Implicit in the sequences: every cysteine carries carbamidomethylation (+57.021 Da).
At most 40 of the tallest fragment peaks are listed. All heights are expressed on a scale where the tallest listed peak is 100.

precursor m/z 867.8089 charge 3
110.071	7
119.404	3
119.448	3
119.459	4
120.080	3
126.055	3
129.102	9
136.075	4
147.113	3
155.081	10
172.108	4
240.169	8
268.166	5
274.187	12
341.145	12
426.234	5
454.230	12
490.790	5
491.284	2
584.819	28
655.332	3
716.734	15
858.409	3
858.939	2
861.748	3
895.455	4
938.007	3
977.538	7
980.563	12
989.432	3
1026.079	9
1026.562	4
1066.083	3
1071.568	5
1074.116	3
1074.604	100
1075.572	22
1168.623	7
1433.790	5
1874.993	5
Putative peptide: ADPGIPPPPRAPAPVPPGTVTQVDVR (confidence 90%)
PTMs: none; Molecular formula: C117H189N33O34; Theoretical neutral mass: 2600.4075 Da; Bonds covered: 7 of 25; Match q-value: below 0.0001; Protein match: Epidermal growth factor receptor kinase substrate 8 (Eps8, Q08509); Residues: 205-230; Organism: Mus musculus; Measured neutral mass: 2600.405 Da
Annotated peaks:
155.081  internal-PG
268.166  internal-PGI
274.187  y2
341.145  b4
426.234  a5
454.230  b5
584.819  y11²⁺
977.538  y19²⁺
1026.079  y20²⁺
1066.083  y21-NH3²⁺
1071.568  y10
1074.604  y21²⁺
1168.623  y11
1433.790  b15

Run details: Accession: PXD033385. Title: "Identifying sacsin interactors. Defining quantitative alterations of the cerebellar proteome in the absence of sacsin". The study covers Homo sapiens and Mus musculus. Sample conditions: strain: C57BL/6; material: cerebellum; genotype: wild type; extract: whole tissue lysate (8 M urea); method: Orbitrap Exploris 480. Enzyme used for proteolysis: trypsin. Fragmentation used: HCD.